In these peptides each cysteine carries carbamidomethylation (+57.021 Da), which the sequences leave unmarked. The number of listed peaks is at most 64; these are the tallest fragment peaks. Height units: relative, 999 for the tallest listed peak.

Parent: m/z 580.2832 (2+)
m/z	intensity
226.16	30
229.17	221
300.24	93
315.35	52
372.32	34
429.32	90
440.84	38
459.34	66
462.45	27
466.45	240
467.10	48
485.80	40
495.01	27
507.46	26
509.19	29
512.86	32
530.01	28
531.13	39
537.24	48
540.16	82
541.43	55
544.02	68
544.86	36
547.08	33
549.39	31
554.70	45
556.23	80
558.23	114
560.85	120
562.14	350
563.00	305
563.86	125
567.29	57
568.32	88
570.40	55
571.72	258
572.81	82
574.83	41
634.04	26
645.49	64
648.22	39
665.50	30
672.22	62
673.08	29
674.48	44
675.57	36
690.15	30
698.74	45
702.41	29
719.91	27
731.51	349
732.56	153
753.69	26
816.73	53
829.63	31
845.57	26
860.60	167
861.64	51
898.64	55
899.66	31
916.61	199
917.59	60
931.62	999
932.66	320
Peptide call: VEAEGSQSGAPK
Confidence: 0.99
Mods: none; Chemical formula: C47H78N14O20; Share of listed intensity explained: 57%; Observed mass: 1158.552 Da
Fragment assignments: b2 229.17; b3 300.24; y3 315.35; y4 372.32; b4 429.32; y5 459.34; y10^2 466.45; y6-NH3 570.40; parent-H2O^2 571.72; y7 674.48; y8 731.51; y8 iso1 732.56; b9 845.57; y9 860.60; y9 iso1 861.64; b10-H2O 898.64; b10-H2O iso1 899.66; b10 916.61; b10 iso1 917.59; y10 931.62; y10 iso1 932.66

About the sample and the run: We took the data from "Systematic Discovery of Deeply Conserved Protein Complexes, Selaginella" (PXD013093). Sample from Selaginella moellendorffii. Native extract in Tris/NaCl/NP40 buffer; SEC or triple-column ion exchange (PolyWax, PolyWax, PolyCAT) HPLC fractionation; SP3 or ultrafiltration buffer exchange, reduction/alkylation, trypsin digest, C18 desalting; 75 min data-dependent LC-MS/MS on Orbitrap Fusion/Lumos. Recorded for this sample: run type: fraction series; material: green tissue; extract: native protein extract, size exclusion chromatography; fraction: SEC fraction 33. Proteins were cut into peptides with trypsin. Run on Orbitrap Fusion Lumos. Fragment tolerance: 0.5 m/z.